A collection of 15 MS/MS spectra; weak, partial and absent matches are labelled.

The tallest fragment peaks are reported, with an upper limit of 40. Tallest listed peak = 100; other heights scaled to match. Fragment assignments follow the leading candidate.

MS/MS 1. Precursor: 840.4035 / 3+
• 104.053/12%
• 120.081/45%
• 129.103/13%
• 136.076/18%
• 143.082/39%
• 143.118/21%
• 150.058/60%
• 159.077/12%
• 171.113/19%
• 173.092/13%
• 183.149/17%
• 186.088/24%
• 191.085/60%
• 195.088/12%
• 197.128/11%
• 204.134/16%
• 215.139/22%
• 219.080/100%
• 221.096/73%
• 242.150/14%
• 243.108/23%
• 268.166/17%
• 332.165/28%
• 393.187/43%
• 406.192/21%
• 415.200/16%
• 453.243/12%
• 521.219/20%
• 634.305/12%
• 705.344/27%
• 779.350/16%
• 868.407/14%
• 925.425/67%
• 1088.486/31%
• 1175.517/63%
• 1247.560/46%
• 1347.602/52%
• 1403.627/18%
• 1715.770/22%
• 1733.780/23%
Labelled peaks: 150.058 y1 +M, 221.096 y2 +A, 393.187 b4, 1403.627 b14, 1733.780 b18, 779.350 b16-H2O++, 1715.770 b18-H2O, 171.113 a2, 242.150 internal GIA, 243.108 internal GQG, 268.166 internal GPL, 453.243 internal PLGQG, 104.053 immonium M, 120.081 immonium F
Leading candidate: TPGHPEFGHTAGVDATTGPLGQGIAM
Reliability: 60%
Other contenders: other (40%)

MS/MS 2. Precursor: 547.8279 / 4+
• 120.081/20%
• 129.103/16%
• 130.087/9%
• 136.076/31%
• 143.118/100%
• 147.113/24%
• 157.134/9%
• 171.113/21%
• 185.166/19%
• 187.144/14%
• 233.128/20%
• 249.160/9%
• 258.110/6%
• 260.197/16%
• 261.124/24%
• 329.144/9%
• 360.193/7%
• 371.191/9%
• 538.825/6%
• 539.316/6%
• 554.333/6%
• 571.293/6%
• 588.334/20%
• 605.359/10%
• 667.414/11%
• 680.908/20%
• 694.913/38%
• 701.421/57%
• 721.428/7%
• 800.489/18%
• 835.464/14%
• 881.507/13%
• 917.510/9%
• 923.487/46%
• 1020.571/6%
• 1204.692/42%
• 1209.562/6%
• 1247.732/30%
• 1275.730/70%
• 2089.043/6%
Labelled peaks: 147.113 y1 +K, 260.197 y2 +L, 588.334 y5 +NE[Methyl]A, 701.421 y6 +L, 800.489 y7 +V, 538.825 b10++, 1204.692 b12 +AG, 1275.730 b13 +A, 694.913 b14++ +L, 129.103 y1-H2O, 130.087 y1-NH3, 1247.732 a13, 329.144 internal NE[Methyl]A, 371.191 internal LNE[Methyl]
Leading candidate: RPTIGRPIANAGALVLNE[Methyl]ALK
Reliability: 40%
Other contenders: other (60%)

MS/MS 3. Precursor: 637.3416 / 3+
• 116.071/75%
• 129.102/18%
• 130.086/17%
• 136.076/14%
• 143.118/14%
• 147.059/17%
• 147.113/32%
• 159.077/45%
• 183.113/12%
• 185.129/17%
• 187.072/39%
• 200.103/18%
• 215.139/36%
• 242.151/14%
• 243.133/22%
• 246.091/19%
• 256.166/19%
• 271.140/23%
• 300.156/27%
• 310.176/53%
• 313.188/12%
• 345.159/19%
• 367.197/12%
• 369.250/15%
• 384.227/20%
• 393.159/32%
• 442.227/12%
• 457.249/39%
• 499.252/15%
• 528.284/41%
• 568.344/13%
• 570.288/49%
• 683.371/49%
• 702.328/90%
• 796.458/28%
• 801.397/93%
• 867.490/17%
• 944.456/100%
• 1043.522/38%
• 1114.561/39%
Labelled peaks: 147.113 y1 +K, 310.176 y2 +Y, 457.249 y3 +F, 528.284 y4 +A, 702.328 y5 +C[+71.0371], 801.397 y6 +V, 944.456 y7 +E[+14.0157], 1043.522 y8 +V, 1114.561 y9 +A, 187.072 b2 +DA, 300.156 b3 +I, 499.252 b5 +QA, 570.288 b6 +A, 683.371 b7 +L, 796.458 b8 +L, 867.490 b9 +A, 129.102 y1-H2O, 130.086 y1-NH3, 159.077 a2, 185.129 internal AI, 200.103 internal QA, 215.139 internal VE[+14.0157]-CO, 242.151 internal IQ, 243.133 internal VE[+14.0157], 246.091 internal C[+71.0371]A, 256.166 internal AAL, 271.140 internal QAA, 313.188 internal AIQ, 345.159 internal VC[+71.0371]A, 369.250 internal AALL, 384.227 internal AIQA, 393.159 internal C[+71.0371]AF, 136.076 immonium Y
Leading candidate: DAIQAALLAVE[+14.0157]VC[+71.0371]AFYK
Reliability: 40%
Other contenders: other (60%)

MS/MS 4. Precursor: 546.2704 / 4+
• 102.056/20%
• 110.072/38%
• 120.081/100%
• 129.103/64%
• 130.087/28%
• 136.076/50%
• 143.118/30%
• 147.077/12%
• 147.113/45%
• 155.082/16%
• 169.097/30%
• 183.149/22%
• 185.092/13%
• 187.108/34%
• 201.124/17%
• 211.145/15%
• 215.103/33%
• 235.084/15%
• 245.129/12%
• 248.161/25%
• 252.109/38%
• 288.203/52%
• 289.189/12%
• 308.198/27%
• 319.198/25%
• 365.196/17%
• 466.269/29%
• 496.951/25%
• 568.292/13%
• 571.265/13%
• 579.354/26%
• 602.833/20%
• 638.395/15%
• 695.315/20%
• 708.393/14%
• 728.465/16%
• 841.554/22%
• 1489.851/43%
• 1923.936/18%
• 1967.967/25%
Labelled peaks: 147.113 y1 +K, 248.161 y2 +T, 319.198 y3 +A, 466.269 y4 +F, 579.354 y5 +L, 708.393 y6 +E, 695.315 y13++, 1967.967 y19, 215.103 b2 +VD, 129.103 y1-H2O, 130.087 y1-NH3, 187.108 a2, 308.198 internal PPI, 102.056 immonium E, 120.081 immonium F
Leading candidate: VDPPILTGSAPEGTTELFATK and a calcium ion in place of two protons (+37.947 Da), position not fixed by the fragments
Reliability: 40%
Other contenders: other (60%)

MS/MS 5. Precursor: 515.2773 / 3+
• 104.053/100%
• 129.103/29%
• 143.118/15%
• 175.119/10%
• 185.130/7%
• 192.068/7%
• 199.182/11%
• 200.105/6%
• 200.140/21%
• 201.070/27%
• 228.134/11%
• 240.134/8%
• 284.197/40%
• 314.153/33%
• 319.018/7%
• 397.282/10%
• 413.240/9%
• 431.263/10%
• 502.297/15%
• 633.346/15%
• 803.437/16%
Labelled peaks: 175.119 y1 +R, 431.263 y3 +LE[Methyl], 502.297 y4 +A, 633.346 y5 +M, 803.437 y7 +AV, 185.130 b2 +IA, 200.105 internal AGA, 228.134 internal GAV, 104.053 immonium M
Leading candidate: IAEEAGAVAVMALE[Methyl]R
Reliability: 40%
Other contenders: other (60%)

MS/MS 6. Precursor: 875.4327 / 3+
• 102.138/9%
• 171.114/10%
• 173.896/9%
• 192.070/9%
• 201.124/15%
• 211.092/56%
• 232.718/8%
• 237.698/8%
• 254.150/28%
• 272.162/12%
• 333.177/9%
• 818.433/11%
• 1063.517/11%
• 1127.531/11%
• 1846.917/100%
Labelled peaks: 333.177 y3 +GEK, 1846.917 y17, 1127.531 y20++ +EYD, 171.114 b2 +VA, 272.162 b3 +T, 254.150 b3-H2O, 201.124 internal TV
Leading candidate: VATVEYDPN[Deamidated]RSANIALINYADGEK
Reliability: 20%
Other contenders: VATVEYDPNRSAN[Deamidated]IALINYADGEK (20%); VATVEYDPNRSANIALIN[Deamidated]YADGEK (15%); other (45%)

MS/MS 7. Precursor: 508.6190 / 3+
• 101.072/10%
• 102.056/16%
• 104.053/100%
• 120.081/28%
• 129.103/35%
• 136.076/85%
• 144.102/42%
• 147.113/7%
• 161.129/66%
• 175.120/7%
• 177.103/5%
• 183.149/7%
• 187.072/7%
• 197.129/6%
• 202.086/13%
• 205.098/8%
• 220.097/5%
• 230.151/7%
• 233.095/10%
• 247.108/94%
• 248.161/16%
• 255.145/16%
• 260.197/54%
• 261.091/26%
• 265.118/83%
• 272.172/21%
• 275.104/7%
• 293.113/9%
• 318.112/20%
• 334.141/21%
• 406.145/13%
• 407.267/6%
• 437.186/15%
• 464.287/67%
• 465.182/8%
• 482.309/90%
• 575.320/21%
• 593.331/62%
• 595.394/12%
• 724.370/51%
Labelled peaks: 175.120 y1 +R, 272.172 y2 +P, 482.309 y4 +PL, 595.394 y5 +L, 255.145 y2-NH3, 102.056 a1, 101.072 immonium Q
Leading candidate: ETKGEE[Methyl]LQLPLPR
Reliability: 10%
Other contenders: E[Methyl]TKGEELQLPLPR (10%); ETKGE[Methyl]ELQLPLPR (10%); other (70%)

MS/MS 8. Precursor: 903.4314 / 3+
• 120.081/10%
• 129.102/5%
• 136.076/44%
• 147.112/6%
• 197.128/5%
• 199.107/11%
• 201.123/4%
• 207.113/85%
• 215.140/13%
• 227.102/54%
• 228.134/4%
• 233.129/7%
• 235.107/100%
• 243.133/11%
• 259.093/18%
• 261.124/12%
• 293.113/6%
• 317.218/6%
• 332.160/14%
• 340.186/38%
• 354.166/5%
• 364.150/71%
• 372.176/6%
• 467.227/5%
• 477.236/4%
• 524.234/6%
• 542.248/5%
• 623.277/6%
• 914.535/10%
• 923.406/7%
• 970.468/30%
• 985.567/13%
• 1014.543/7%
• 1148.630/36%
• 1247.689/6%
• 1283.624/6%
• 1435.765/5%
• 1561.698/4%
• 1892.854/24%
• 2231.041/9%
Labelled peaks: 623.277 y5, 970.468 y8 +PHI, 1283.624 y11 +ALE, 1561.698 y13 +YD, 1892.854 y16 +PYA, 235.107 b2 +AY, 364.150 b3 +E, 477.236 b4 +L, 207.113 a2, 199.107 internal PE-CO, 215.140 internal EL-CO, 227.102 internal PE, 233.129 internal PY-CO, 243.133 internal EL, 261.124 internal PY, 293.113 internal YE, 332.160 internal PYA, 340.186 internal ELP, 136.076 immonium Y
Leading candidate: AYELPELPYAYDALEPHIDKETM
Reliability: 90%
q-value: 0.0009

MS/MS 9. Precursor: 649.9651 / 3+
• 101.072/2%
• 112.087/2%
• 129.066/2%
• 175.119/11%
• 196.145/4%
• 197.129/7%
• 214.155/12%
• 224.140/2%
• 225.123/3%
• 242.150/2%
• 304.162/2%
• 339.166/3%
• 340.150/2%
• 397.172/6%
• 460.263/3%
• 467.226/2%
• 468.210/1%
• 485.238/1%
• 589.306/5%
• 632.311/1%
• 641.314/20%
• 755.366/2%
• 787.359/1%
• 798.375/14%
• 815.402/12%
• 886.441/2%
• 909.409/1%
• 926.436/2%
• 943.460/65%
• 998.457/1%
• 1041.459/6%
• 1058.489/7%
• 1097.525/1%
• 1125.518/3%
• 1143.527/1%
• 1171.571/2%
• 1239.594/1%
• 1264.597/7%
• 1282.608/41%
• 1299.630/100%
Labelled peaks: 175.119 y1 +R, 304.162 y2 +E, 909.409 y8, 101.072 immonium Q, 112.087 immonium R-NH3
Leading candidate: SNQDSGSIHIYAGGE[Methyl]NER
Reliability: 25%
Other contenders: other (75%)

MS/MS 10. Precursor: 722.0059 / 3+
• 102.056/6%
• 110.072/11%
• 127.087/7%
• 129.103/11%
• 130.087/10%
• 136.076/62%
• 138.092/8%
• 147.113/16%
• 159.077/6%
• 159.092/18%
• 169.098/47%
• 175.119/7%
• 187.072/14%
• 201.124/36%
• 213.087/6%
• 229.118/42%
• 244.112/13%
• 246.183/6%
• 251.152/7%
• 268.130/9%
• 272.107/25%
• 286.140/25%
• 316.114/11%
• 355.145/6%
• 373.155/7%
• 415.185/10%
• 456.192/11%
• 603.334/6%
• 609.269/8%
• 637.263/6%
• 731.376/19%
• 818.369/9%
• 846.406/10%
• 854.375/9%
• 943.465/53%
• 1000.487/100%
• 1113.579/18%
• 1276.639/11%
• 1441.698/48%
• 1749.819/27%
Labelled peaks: none made
Leading candidate: unknown

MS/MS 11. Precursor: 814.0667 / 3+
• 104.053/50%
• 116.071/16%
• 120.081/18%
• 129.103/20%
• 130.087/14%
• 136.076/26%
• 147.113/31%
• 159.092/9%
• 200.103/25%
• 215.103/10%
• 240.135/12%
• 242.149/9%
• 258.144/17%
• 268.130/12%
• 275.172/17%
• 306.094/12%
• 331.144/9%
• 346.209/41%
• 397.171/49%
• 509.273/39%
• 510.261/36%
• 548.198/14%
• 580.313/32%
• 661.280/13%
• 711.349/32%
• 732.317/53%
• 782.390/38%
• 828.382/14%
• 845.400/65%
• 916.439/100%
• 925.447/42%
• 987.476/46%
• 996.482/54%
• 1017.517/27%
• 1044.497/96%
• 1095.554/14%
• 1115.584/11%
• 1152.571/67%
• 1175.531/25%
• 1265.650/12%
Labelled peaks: 147.113 y1 +K, 275.172 y2 +Q, 346.209 y3 +A, 509.273 y4 +Y, 580.313 y5 +A, 711.349 y6 +M, 782.390 y7 +A, 925.447 y8 +E[+14.0157], 996.482 y9 +A, 1095.554 y10 +V, 1152.571 y11 +G, 1265.650 y12 +I, 306.094 b2 +MC[+71.0371], 548.198 b4 +NQ, 661.280 b5 +I, 732.317 b6 +A, 845.400 b7 +I, 916.439 b8 +A, 987.476 b9 +A, 1044.497 b10 +G, 1175.531 b11 +M, 129.103 y1-H2O, 130.087 y1-NH3, 258.144 y2-NH3, 828.382 b7-NH3, 200.103 internal AQ, 215.103 internal AE[+14.0157], 242.149 internal QI, 331.144 internal AAGM, 104.053 immonium M, 136.076 immonium Y
Leading candidate: MC[+71.0371]NQIAIAAGMIGVAE[+14.0157]AMAYAQK
Reliability: 40%
Other contenders: other (60%)

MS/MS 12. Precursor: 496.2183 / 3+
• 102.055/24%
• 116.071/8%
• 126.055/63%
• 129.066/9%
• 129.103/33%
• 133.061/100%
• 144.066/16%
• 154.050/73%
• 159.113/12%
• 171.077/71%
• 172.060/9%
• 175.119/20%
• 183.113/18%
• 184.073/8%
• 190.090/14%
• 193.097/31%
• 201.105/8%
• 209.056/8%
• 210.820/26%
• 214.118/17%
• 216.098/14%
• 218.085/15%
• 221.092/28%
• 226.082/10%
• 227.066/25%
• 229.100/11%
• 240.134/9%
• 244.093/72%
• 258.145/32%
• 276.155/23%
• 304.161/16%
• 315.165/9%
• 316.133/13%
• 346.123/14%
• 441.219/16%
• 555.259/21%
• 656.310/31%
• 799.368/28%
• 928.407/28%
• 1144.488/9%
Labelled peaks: 175.119 y1 +R, 304.161 y2 +E, 441.219 y3 +H, 555.259 y4 +N, 656.310 y5 +T, 799.368 y6 +E[Methyl], 928.407 y7 +E, 1144.488 y9 +SE, 244.093 b2 +DQ, 226.082 b2-H2O, 227.066 b2-NH3, 216.098 a2, 315.165 a3, 346.123 internal SEE, 102.055 immonium E
Leading candidate: DQVSEEE[Methyl]TNHER
Reliability: 85%
Other contenders: other (15%)
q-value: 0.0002

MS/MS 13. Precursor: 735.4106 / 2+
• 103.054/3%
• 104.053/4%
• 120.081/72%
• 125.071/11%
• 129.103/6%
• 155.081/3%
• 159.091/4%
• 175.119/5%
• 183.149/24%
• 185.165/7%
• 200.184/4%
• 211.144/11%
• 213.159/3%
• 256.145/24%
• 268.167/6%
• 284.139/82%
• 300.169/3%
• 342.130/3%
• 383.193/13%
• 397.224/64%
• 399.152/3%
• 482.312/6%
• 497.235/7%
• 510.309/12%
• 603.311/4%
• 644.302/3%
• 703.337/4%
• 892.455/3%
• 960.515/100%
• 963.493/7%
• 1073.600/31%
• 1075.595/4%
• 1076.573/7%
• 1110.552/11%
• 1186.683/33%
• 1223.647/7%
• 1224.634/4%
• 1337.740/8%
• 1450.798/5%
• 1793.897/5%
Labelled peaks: 175.119 y1 +R, 960.515 y8, 1073.600 y9 +L, 1186.683 y10 +I, 284.139 b2 +PW, 397.224 b3 +I, 510.309 b4 +L, 256.145 a2, 482.312 a4, 183.149 internal LP-CO, 185.165 internal LV-CO, 211.144 internal LP, 213.159 internal LV, 300.169 internal WI, 120.081 immonium F, 159.091 immonium W
Leading candidate: PWILPEFEALVR
Reliability: 75%
Other contenders: other (25%)

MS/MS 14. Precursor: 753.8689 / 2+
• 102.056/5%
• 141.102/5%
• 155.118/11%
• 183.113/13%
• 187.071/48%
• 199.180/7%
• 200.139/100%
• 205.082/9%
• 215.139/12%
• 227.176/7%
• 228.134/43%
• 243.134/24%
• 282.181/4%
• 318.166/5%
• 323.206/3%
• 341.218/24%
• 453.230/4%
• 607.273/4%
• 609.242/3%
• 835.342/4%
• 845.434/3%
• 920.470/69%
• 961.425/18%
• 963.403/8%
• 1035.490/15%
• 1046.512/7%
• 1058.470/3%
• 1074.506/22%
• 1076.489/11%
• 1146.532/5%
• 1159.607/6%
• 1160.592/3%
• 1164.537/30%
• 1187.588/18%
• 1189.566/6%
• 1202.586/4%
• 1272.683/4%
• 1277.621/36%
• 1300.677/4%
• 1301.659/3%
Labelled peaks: 205.082 y2 +EG, 318.166 y3 +L, 228.134 b2 +NL, 341.218 b3 +L, 609.242 b5 +ED[Cation:Al], 835.342 b7 +PE, 963.403 b8 +Q, 1076.489 b9 +L, 1189.566 b10 +L, 187.071 y2-H2O, 323.206 b3-H2O, 453.230 b4-NH3, 1058.470 b9-H2O, 200.139 a2, 199.180 internal LL-CO, 215.139 internal LE-CO, 227.176 internal LL, 243.134 internal LE, 102.056 immonium E
Leading candidate: NLLEDPEQLLLEG and an aluminium ion in place of three protons (+23.958 Da), position not fixed by the fragments
Reliability: 90%

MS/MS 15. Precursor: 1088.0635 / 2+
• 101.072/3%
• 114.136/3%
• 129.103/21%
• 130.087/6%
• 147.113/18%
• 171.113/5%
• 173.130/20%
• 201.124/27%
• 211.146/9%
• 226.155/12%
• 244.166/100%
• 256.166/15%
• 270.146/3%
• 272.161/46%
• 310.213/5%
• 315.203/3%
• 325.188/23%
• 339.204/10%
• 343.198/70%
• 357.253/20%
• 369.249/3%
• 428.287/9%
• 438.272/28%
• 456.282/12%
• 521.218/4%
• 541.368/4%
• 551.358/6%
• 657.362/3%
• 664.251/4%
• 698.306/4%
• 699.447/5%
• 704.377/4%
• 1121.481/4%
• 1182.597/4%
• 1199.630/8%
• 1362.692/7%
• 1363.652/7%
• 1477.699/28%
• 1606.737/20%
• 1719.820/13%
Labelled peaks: 147.113 y1 +K, 244.166 y2 +P, 357.253 y3 +I, 699.447 y7, 1199.630 y11, 1362.692 y12 +Y, 201.124 b2 +TV, 272.161 b3 +A, 343.198 b4 +A, 456.282 b5 +I, 1719.820 b16, 129.103 y1-H2O, 130.087 y1-NH3, 226.155 y2-H2O, 1182.597 y11-NH3, 325.188 b4-H2O, 438.272 b5-H2O, 551.358 b6-H2O, 173.130 a2, 315.203 a4, 428.287 a5, 171.113 internal VA, 211.146 internal IP, 256.166 internal AAI, 310.213 internal VIP, 369.249 internal AAIL, 101.072 immonium Q
Leading candidate: TVAAILEN[Deamidated]YQQEDGSVVIPK
Reliability: 99%
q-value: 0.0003

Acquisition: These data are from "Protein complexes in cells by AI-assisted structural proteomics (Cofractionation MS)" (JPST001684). The biological source of the sample is Bacillus subtilis subsp. subtilis str. 168. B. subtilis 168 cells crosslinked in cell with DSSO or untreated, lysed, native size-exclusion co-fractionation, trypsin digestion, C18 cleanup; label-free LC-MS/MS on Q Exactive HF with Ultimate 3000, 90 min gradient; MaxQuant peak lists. Enzymatic digestion was performed using trypsin.